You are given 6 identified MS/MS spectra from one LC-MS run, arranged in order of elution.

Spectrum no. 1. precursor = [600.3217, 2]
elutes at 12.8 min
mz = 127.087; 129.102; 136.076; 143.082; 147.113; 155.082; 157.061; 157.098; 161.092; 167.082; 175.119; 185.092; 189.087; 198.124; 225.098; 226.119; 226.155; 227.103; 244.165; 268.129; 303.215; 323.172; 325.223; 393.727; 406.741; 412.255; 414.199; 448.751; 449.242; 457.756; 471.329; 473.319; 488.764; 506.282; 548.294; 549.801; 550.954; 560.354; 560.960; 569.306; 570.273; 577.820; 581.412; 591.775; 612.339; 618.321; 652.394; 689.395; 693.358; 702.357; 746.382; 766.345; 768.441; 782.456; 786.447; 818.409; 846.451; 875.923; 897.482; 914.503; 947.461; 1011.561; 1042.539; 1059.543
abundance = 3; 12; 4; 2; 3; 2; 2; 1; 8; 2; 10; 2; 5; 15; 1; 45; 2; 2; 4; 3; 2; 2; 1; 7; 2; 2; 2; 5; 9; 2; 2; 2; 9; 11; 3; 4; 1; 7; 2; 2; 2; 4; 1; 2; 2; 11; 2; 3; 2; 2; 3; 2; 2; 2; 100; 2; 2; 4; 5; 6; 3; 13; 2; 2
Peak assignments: SP-CO internal 157.098, a2+ 161.092, SP-H2O internal 167.082, y1+ 175.119, SP internal 185.092, b2+ 189.087, PQ-CO internal 198.124, PQ internal 226.119, PE internal 227.103, b3-H2O+ 268.129, y2+ 303.215, PQP internal 323.172, y7++ 393.727, b4+ 414.199, y8-H2O++ 448.751, y8-NH3++ 449.242, y8++ 457.756, y4+ 473.319, y9++ 506.282, y10++ 549.801, y5+ 560.354, PESGIK internal 612.339, y6+ 689.395, y7-H2O+ 768.441, y7+ 786.447, y8-NH3+ 897.482, y8+ 914.503, y9+ 1011.561
Proposed peptides:
1. TSPQPESGIKR (confidence 99%)
Matched intensity: 72%
Source protein: RILP-like protein 1 (RILPL1, Q5EBL4)
Protein positions: 345-355
Protein's organism: Homo sapiens

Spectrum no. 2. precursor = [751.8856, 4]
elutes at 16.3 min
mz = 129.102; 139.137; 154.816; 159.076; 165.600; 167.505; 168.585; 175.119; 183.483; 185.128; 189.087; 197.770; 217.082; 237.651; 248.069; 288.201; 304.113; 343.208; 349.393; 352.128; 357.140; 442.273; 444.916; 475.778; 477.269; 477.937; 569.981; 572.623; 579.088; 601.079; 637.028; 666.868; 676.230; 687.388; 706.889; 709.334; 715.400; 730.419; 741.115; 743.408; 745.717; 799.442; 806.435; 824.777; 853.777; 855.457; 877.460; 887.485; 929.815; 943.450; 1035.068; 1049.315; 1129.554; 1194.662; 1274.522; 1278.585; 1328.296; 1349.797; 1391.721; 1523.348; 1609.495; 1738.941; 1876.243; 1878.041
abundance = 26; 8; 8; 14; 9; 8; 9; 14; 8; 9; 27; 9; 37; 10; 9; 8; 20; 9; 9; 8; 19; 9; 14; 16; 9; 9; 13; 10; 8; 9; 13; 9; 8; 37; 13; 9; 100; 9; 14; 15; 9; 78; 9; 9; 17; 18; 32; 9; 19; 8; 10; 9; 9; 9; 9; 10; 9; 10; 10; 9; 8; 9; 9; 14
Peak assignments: SA internal 159.076, y1+ 175.119, a2+ 189.087, b2+ 217.082, b3+ 304.113, y3+ 343.208, b4-H2O+ 357.140, y12+++ 444.916, y8++ 475.778, y13+++ 477.269, y12++ 666.868, y13-NH3++ 706.889, y13++ 715.400, y15++ 799.442, y27+++ 929.815, b13+ 1278.585
Proposed peptides:
1. SESAASSTGKEDKQPAPGPVEKPPREPAR selected as M+1 (confidence 90%)
Matched intensity: 43%
Source protein: Telomeric repeat-binding factor 2 (TERF2, Q15554)
Protein positions: 288-316
Protein's organism: Homo sapiens

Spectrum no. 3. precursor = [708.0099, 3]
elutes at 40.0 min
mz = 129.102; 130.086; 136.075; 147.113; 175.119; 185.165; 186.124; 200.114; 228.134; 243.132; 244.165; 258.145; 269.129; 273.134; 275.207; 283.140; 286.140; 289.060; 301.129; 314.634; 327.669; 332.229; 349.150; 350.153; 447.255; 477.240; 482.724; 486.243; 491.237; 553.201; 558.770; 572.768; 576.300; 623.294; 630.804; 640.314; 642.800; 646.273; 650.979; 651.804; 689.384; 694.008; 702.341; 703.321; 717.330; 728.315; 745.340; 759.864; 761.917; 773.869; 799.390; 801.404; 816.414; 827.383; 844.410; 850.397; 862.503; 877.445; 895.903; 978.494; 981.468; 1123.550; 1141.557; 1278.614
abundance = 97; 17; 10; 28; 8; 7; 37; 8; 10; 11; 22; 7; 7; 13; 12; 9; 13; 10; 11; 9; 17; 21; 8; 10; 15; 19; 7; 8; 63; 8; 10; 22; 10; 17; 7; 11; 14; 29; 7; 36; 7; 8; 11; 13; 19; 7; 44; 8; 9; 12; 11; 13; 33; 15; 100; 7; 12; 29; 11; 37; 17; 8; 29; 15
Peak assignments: y1-H2O+ 129.102, y1-NH3+ 130.086, immonium Y 136.075, y1+ 147.113, GK internal 186.124, b1+ 200.114, LE internal 243.132, HY-CO internal 273.134, y2+ 275.207, HY internal 301.129, b5-H2O++ 314.634, y3+ 332.229, y4+ 447.255, b8-NH3++ 482.724, b4+ 486.243, b8++ 491.237, b9++ 572.768, y5+ 576.300, b10++ 623.294, y11-H2O++ 630.804, b11-H2O++ 642.800, b5+ 646.273, b11++ 651.804, y6+ 689.384, precursor-NH3+++ 702.341, b12++ 717.330, b6-NH3+ 728.315, b6+ 745.340, b13++ 773.869, a7+ 816.414, b7-NH3+ 827.383, b7+ 844.410, y8+ 877.445, b15++ 895.903, y9+ 978.494, b8+ 981.468, y10-H2O+ 1123.550, y10+ 1141.557, y11+ 1278.614
Proposed peptides:
1. [Carbamyl]-RGQTC[Carbamidomethyl]VVHYTGMLEDGKK (confidence 99%)
Matched intensity: 77%
Source protein: Peptidyl-prolyl cis-trans isomerase FKBP1A (FKBP1A, P62942)
Protein positions: 19-36
Protein's organism: Homo sapiens

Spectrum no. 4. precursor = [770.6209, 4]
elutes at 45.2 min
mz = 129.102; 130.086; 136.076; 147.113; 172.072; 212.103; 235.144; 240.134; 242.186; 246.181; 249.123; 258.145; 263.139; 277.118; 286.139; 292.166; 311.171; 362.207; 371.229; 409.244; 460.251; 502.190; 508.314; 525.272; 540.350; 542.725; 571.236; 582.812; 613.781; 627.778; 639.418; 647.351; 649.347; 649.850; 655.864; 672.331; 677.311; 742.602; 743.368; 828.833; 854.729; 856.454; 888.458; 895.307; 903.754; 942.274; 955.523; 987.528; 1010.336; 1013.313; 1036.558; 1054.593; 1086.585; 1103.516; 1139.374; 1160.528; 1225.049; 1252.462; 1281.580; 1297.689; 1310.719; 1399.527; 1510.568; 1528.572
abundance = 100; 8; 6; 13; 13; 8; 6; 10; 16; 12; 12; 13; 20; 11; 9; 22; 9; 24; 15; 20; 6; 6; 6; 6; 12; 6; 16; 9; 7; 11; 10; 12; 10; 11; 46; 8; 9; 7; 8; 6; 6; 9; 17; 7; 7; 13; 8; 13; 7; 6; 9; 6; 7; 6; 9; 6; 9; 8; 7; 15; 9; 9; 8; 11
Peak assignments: y1-H2O+ 129.102, y1-NH3+ 130.086, immonium Y 136.076, y1+ 147.113, b2+ 242.186, y2-NH3+ 258.145, b3+ 371.229, DDDR internal 502.190, y11-NH3++ 647.351, y11++ 655.864, y21+++ 854.729, y22+++ 903.754, y19++ 1160.528, y20++ 1225.049, y21++ 1281.580, y11+ 1310.719
Proposed peptides:
1. LKEFLEDYDDDRDDPKYYRGSALQK (confidence 90%)
Matched intensity: 36%
Source protein: RNA-binding protein 25 (RBM25, P49756)
Protein positions: 496-520
Protein's organism: Homo sapiens

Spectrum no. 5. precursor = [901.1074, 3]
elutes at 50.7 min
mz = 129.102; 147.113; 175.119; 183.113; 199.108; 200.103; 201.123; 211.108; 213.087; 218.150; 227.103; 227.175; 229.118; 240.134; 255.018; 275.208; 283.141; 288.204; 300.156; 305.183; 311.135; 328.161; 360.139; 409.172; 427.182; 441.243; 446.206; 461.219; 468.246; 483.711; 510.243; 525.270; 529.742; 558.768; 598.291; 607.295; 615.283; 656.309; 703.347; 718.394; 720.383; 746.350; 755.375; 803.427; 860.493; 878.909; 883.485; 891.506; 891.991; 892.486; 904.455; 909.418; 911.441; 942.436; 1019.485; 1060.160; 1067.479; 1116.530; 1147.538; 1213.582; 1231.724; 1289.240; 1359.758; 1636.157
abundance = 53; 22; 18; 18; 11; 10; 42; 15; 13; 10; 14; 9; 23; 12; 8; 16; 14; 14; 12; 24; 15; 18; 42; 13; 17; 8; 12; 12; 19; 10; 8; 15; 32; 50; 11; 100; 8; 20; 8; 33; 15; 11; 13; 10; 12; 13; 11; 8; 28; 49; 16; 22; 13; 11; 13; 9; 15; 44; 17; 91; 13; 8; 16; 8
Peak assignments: y1-H2O+ 129.102, y1+ 147.113, a2+ 201.123, b2-H2O+ 211.108, DP internal 213.087, y2+ 218.150, IL internal 227.175, b2+ 229.118, y3+ 305.183, b4-H2O+ 427.182, NM[Oxidation]AI internal 446.206, KNM[Oxidation]A internal 461.219, y4+ 468.246, y9++ 510.243, b9-H2O++ 529.742, y10++ 558.768, y11-H2O++ 598.291, y11++ 607.295, y6+ 718.394, y8+ 904.455, b8-H2O+ 911.441, y9+ 1019.485, y10+ 1116.530, b10+ 1147.538, y11+ 1213.582
Proposed peptides:
1. EVESLEKNM[Oxidation]AILDPPDADHLYSAK (confidence 90%)
Matched intensity: 55%
Source protein: Cell division cycle and apoptosis regulator protein 1 (CCAR1, Q8IX12)
Protein positions: 425-448
Protein's organism: Homo sapiens

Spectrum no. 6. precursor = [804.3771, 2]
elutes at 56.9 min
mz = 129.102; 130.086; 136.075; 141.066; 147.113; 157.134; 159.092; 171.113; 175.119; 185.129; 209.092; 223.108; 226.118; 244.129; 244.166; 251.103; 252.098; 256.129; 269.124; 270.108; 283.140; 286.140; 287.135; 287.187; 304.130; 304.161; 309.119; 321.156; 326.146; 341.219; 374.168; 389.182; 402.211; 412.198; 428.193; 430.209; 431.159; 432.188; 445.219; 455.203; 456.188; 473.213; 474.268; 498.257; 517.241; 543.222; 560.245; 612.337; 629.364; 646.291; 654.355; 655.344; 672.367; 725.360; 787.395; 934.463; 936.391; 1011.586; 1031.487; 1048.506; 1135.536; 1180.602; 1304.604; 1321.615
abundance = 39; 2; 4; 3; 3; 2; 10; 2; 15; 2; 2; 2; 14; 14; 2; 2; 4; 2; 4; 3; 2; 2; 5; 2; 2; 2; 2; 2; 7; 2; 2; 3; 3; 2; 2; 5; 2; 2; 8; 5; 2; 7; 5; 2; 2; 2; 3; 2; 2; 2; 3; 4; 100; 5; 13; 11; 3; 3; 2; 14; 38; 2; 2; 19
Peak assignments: immonium W 159.092, GL internal 171.113, y1+ 175.119, PTG internal 256.129, b2-H2O+ 269.124, b2-NH3+ 270.108, b2+ 287.135, y2+ 304.161, KWS internal 402.211, a3+ 445.219, b3-H2O+ 455.203, b3-NH3+ 456.188, b3+ 473.213, y4+ 474.268, PTGLE internal 498.257, b4-NH3+ 543.222, b4+ 560.245, y6-H2O+ 654.355, y6-NH3+ 655.344, y6+ 672.367, y12++ 725.360, y7+ 787.395, y8+ 934.463, b7+ 936.391, y9-NH3+ 1031.487, y9+ 1048.506, y10+ 1135.536, y11+ 1321.615
Proposed peptides:
1. [Carbamyl]-DKWSNFDPTGLER (confidence 99%)
Matched intensity: 67%

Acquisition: This one is from Homo sapiens. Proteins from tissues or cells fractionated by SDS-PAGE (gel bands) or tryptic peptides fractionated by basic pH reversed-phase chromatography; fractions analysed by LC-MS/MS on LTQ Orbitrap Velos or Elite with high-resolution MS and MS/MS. The sample: clinical group: histologically normal; time: fetal; material: ovary; extract: basic reversed-phase peptide fractionation; method: basic reversed-phase fractionation, LTQ Orbitrap Elite; fraction: 07. Peptides were produced with trypsin as the protease. Fragmentation | HCD.